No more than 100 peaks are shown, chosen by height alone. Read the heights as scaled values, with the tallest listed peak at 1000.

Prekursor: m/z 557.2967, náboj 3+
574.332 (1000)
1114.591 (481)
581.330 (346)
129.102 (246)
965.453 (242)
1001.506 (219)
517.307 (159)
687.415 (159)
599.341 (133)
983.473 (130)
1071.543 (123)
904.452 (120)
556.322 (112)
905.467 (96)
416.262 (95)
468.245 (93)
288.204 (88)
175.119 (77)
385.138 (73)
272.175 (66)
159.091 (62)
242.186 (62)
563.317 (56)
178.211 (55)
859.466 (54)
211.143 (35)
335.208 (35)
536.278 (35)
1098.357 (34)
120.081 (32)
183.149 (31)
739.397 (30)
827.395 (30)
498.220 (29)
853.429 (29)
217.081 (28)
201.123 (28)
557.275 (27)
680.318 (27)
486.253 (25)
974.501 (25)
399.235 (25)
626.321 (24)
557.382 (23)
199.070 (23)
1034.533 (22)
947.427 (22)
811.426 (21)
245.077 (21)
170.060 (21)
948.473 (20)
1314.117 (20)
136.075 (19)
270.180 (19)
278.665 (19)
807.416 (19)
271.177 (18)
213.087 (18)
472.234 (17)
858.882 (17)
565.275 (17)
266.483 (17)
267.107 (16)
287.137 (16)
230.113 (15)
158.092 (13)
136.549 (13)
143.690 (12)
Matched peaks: 175.119 is y1, 288.204 is y2, 416.262 is y3, 517.307 is y4, 574.332 is y5, 687.415 is y6, 859.466 is y8, 974.501 is y9, 1071.543 is y10, 536.278 is y10^2+, 245.077 is b2, 486.253 is b4, 599.341 is b5, 811.426 is b7, 983.473 is b9, 158.092 is y1-NH3, 271.177 is y2-NH3, 399.235 is y3-NH3, 278.665 is y5-H2O^2+, 335.208 is y6-H2O^2+, 468.245 is b4-H2O, 581.330 is b5-H2O, 965.453 is b9-H2O, 217.081 is a2, 183.149 is int IP-CO, 211.143 is int IP, 213.087 is int PD, 230.113 is int TQ, 242.186 is int LK, 287.137 is int GTQ, 385.138 is int PDGD, 498.220 is int PDGDL
Candidate: EDLKIPDGDLGTQLR (near certain, 99%)
Modifications: none; Molecular formula: C71H120N20O26; Explained intensity: 61%; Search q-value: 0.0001; Observed mass: 1668.868 Da; Residues whose order the peaks leave open: E1-D2, L3-K4, G8-D9

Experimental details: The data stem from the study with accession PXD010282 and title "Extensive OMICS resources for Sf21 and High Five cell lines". Species listed for the study: Spodoptera frugiperda and Trichoplusia ni. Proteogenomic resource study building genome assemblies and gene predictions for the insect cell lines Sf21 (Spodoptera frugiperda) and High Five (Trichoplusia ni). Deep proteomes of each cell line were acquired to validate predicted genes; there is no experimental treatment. Sample details: strain: High Five; material: cells; extract: tryptic peptides, high pH reversed-phase prefractionated; method: MaxQuant Andromeda peak list, HCD FTMS. Protease for the digest: trypsin. Fragment peaks have been charge-reduced to 1+ wherever their charge could be determined.